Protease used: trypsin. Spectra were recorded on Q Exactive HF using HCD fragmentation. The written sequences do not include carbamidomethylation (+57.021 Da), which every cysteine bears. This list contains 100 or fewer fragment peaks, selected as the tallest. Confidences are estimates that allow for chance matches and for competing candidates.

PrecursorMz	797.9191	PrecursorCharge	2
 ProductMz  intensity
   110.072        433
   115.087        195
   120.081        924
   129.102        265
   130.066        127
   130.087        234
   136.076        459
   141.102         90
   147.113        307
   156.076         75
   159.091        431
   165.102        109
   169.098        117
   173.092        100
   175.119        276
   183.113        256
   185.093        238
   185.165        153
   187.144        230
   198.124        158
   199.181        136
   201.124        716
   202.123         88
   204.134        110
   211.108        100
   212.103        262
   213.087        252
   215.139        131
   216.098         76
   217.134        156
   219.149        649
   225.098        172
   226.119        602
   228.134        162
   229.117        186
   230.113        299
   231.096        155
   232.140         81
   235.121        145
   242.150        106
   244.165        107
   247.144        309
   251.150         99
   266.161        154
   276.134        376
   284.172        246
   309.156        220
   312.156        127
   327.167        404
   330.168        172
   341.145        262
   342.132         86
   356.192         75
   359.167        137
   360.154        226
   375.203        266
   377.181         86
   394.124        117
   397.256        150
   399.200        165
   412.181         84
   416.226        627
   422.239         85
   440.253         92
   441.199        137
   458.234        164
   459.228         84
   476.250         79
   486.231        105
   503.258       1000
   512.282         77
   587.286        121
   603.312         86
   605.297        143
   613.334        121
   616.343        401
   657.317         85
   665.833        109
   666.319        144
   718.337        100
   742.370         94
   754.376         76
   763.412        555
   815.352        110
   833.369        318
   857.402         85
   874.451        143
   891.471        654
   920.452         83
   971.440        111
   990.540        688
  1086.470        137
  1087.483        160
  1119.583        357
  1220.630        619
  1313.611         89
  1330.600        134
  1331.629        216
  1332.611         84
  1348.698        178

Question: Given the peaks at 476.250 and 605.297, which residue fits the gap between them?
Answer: A gap of 129.047 fits glutamate (E), residue mass 129.043.

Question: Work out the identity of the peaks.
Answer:
Imm-F 120.08
y1 175.12
a2 219.15
y2 232.14
b2 247.14
int. TEV-H2O 312.16
int. TEV 330.17
b3 375.20
int. FQT 377.18
y4-NH3 399.20
y4 416.23
b4-NH3 459.23
b4 476.25
y5-NH3 486.23
y5 503.26
b5-H2O 587.29
b5 605.30
y6 616.34
y7 763.41
y8-NH3 874.45
y8 891.47
y9 990.54
y10 1119.58
y11 1220.63
y12 1348.70

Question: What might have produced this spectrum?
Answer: VFQTEVQFISPSGR, very strong, 99%